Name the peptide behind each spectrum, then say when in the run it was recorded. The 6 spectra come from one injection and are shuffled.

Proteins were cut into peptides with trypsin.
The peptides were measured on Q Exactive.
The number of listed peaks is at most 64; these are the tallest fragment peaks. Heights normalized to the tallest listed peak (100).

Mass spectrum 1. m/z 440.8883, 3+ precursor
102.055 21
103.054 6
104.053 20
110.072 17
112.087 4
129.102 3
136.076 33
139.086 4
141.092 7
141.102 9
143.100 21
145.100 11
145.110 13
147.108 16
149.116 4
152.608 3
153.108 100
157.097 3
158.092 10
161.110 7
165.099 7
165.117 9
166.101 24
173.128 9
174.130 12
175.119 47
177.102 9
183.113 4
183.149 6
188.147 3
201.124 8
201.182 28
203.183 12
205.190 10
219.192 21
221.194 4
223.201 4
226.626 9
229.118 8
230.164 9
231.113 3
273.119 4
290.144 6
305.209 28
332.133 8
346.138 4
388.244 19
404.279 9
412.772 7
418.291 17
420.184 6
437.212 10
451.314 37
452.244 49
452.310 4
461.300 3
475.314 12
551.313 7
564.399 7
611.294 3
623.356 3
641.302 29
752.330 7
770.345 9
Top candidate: [+304.2054]-M[+15.9949]VEGFFDR
ID confidence: 99%
Ions assigned:
y1 175.12
y2 290.14
y3 437.21
y5 641.30
y6 770.35
b1 452.24
b2 551.31
y1-NH3 158.09
y2-NH3 273.12
y3-NH3 420.18
y6-H2O 752.33
immonium E 102.06
immonium M 104.05
immonium R-NH3 112.09
intact tag 305.21
Recorded at 34.4 min

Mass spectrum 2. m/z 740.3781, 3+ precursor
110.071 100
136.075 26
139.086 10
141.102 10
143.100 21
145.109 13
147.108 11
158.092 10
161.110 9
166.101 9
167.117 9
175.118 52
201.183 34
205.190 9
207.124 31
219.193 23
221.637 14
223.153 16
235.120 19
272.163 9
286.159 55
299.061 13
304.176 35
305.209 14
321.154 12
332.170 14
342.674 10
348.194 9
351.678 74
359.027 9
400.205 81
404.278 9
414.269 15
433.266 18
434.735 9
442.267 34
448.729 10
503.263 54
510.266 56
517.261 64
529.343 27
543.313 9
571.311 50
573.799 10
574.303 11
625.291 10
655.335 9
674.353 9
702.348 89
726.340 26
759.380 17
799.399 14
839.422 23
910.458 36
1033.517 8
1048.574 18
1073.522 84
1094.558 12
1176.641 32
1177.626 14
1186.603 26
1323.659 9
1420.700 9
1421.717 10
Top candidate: [+304.2054]-HEMPPHIYAITDTAYR
ID confidence: 99%
Ions assigned:
y1 175.12
y4 510.27
y5 625.29
y6 726.34
y7 839.42
y8 910.46
y9 1073.52
y10 1186.60
y11 1323.66
y12 1420.70
y13^2 759.38
b1 442.27
b1^2 221.64
b2 571.31
b2^2 286.16
b3 702.35
b3^2 351.68
b4 799.40
b4^2 400.21
b5^2 448.73
b6 1033.52
b6^2 517.26
b7^2 573.80
b8^2 655.34
y1-NH3 158.09
y2-NH3 321.15
b3-H2O^2 342.67
a1 414.27
a2 543.31
a3 674.35
internal PPH 332.17
immonium H 110.07
immonium Y 136.08
intact tag 305.21
b7^2 M+1 574.30
Recorded at 27.3 min

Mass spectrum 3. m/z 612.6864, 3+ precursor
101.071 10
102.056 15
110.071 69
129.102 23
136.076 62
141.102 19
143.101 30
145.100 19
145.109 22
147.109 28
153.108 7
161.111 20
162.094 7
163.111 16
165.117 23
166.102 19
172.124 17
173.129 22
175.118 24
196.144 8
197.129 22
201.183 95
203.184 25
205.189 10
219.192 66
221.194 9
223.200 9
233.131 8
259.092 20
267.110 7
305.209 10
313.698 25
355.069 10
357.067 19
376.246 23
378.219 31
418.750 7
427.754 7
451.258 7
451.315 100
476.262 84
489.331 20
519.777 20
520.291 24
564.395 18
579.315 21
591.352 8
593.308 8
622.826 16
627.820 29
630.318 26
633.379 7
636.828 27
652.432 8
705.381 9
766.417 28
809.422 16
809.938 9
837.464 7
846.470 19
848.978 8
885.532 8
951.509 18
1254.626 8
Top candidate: [+304.2054]-FRVEDSFSLK[+304.2054]
ID confidence: 98%
Ions assigned:
y1 451.32
y2 564.40
y5 885.53
b4^2 418.75
b5 951.51
b5^2 476.26
b6^2 519.78
b7^2 593.31
b8^2 636.83
b2-NH3 591.35
b8-H2O 1254.63
b8-H2O^2 627.82
immonium E 102.06
intact tag 305.21
Recorded at 37.8 min

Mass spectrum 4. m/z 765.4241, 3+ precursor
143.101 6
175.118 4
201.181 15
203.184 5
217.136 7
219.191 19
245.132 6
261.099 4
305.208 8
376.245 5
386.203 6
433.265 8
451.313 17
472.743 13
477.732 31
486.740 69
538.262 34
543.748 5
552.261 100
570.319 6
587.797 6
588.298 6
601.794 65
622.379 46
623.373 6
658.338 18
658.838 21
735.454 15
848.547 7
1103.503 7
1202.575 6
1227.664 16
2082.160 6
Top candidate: [+304.2054]-QHSNSNMVIMLIGNK[+304.2054]
ID confidence: 99%
Ions assigned:
y1 451.31
y3 622.38
y4 735.45
y5 848.55
b1 433.27
b2 570.32
b4^2 386.20
b6^2 486.74
b7 1103.50
b7^2 552.26
b8 1202.58
b8^2 601.79
b9^2 658.34
b6-H2O^2 477.73
b7-NH3^2 543.75
internal IM-CO 217.14
internal IM 245.13
intact tag 305.21
b9^2 M+1 658.84
Recorded at 47.0 min

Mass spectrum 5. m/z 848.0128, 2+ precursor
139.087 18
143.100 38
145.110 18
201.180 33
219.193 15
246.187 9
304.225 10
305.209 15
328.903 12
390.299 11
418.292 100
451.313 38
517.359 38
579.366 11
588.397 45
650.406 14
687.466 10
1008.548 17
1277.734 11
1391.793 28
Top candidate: [+304.2054]-IVAVTGAEAQK[+304.2054]
ID confidence: 99%
Ions assigned:
y1 451.31
y2 579.37
y3 650.41
y7 1008.55
y10 1277.73
b1 418.29
b2 517.36
b3 588.40
b4 687.47
a1 390.30
intact tag 305.21
Recorded at 25.6 min

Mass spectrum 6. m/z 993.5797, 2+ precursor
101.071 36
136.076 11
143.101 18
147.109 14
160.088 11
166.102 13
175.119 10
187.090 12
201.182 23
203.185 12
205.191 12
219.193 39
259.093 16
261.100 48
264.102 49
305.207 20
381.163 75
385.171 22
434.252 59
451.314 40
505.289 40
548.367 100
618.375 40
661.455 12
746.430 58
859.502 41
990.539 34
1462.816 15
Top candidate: [+304.2054]-EALQLMATYLPK[+304.2054]
ID confidence: 99%
Ions assigned:
y1 451.31
y2 548.37
y3 661.46
b1 434.25
b2 505.29
b3 618.38
b4 746.43
immonium Q 101.07
immonium Y 136.08
Recorded at 56.1 min